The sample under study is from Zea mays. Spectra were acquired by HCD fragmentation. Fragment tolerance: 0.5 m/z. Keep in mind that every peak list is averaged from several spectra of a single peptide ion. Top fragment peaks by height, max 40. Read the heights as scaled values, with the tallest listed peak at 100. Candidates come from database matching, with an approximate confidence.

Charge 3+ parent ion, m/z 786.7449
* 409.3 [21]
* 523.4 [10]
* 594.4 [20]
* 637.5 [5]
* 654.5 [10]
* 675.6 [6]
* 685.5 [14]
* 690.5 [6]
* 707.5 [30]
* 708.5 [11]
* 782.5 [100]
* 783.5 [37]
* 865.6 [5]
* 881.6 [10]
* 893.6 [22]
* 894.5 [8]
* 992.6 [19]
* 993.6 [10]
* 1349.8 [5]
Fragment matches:
685.5 → y6
782.5 → y7
881.6 → y8
523.4 → b5
594.4 → b6
707.5 → b7
893.6 → b8
992.6 → b9
1349.8 → b13
690.5 → b7-NH3
865.6 → a8
708.5 → b7 isotope
783.5 → y7 isotope
894.5 → b8 isotope
993.6 → b9 isotope
Candidate: NHASLALWVGGNEQVPPVDINK
Estimated confidence: highly likely
Other possibilities: -
Formula: C105H164N30O32
Calculated mass: 2357.2128 Da
Share of listed intensity explained: 88%
Bonds covered: 9 of 21